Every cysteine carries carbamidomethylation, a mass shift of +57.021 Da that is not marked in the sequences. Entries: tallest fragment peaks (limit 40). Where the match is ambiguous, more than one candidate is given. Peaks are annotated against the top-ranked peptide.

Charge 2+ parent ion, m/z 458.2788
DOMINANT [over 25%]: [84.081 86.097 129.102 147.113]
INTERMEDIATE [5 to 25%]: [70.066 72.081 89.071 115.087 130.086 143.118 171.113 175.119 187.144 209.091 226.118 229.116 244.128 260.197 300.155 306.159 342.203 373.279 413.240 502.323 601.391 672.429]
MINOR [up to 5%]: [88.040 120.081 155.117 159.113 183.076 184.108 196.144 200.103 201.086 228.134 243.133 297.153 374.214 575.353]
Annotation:
147.113: y_1
260.197: y_2
373.279: y_3
502.323: y_4
601.391: y_5
672.429: y_6
244.128: b_2
129.102: y_1-H2O
130.086: y_1-NH3
226.118: b_2-H2O
297.153: b_3-H2O
88.040: a_1
300.155: AVE internal
342.203: VEL internal
413.240: AVEL internal
72.081: immonium V
84.081: immonium K-NH3
86.097: immonium L/I
Match: DKAVELLK 0.99
Mass error: -0.7 ppm | Bond coverage: 6 of 7 | Measured neutral mass: 914.543 Da | Stretches of unproven order: D1-K2

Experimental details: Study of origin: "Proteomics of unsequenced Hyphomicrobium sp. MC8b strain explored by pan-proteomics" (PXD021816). The sample derives from Hyphomicrobium sp. MC8b. The sample: strain: MC8b; material: cells; medium: mineral minimal medium; time: exponential phase; genome: PRJEB40967. Proteolysis: trypsin. MS used: Q Exactive HF.